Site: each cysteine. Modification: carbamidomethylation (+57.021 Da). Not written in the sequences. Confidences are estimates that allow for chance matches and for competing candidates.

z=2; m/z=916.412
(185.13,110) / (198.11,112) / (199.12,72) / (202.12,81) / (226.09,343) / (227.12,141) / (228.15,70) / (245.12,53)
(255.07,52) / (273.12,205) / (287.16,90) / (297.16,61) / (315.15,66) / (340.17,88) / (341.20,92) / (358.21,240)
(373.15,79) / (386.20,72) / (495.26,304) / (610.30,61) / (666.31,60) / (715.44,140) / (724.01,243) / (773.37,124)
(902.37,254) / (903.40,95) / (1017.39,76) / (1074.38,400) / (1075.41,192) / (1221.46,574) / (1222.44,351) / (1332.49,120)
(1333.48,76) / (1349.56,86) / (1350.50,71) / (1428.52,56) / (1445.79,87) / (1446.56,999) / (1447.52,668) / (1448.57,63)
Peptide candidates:
#1 ASGGLPQFGDEYDFYR(+10): 99%
PTMs: a heavy SILAC label on R16
Chemical formula: C77[13C]6H112N16[15N]4O27
Protein match: Exosome complex component 10 (EXOSC10, Q01780)
Species: Homo sapiens
Residues whose order the peaks leave open: A1-G4, F14-Y15
Peak assignments: y(1) at 185.13; b(3)-H2O at 198.11; a(4) at 245.12; b(4)-H2O at 255.07; b(4) at 273.12; a(5) at 358.21; b(5) at 386.20; y(3) at 495.26; y(4) at 610.30; y(10)-H2O^2 at 666.31; y(11)^2 at 724.01; y(5) at 773.37; y(6) at 902.37; y(6)+i at 903.40; y(7) at 1017.39; y(8) at 1074.38; y(8)+i at 1075.41; y(9) at 1221.46; y(10)-NH3 at 1332.49; y(10)-NH3+i at 1333.48; y(10) at 1349.56; y(10)+i at 1350.50; y(11)-H2O at 1428.52; y(11) at 1446.56; y(11)+i at 1447.52

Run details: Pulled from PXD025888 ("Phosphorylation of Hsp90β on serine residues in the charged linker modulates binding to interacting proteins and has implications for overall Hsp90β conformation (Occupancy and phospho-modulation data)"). Sample organism: Homo sapiens. These spectra were measured on Orbitrap Fusion. Expect fragment mass errors of up to 0.5 m/z.